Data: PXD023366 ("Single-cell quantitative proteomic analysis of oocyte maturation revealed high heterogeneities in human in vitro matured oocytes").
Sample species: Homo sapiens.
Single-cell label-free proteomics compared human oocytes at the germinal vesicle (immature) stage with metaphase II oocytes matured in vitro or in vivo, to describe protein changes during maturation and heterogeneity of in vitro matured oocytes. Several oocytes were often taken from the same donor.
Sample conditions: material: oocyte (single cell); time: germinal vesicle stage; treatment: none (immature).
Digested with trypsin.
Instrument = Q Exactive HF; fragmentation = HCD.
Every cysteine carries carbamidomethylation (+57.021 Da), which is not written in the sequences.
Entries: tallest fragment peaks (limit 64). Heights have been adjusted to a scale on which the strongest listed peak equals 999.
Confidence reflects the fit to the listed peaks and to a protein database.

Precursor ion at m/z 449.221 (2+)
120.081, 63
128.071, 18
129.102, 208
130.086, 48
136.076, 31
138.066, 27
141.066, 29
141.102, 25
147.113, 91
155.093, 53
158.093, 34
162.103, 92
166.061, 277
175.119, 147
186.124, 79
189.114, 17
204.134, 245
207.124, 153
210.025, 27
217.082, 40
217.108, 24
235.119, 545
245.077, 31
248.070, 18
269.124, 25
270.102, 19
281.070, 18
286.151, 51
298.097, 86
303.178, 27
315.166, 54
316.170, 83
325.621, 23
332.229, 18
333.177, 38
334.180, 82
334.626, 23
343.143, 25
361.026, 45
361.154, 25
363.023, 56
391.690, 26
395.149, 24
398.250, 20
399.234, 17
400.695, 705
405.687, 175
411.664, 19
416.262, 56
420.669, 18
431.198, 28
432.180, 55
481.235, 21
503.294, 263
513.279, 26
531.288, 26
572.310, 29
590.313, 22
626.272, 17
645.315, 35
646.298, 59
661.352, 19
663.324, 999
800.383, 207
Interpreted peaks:
y5 663.324
y6 2+ 400.695
b2 235.119
y4 503.294
y6 800.383
a2 207.124
y1 175.119
HC internal 298.097
y5-NH3 646.298
y3 416.262
y2-NH3 286.151
y5-H2O 645.315
y1-NH3 158.093
y2 303.178
y6-H2O 2+ 391.690
CSL-H2O internal 343.143
CSL internal 361.154
b2-H2O 217.108
b3 395.149
y3-H2O 398.250
HC-CO internal 270.102
CS internal 248.070
y3-NH3 399.234
Sequences that fit: {"PHCSLQR": "99%"}
Modifications: only the fixed ones
Intensity explained: 61%
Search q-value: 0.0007
Source protein: NACHT, LRR and PYD domains-containing protein 5 (NLRP5, P59047)
Order taken from the database: none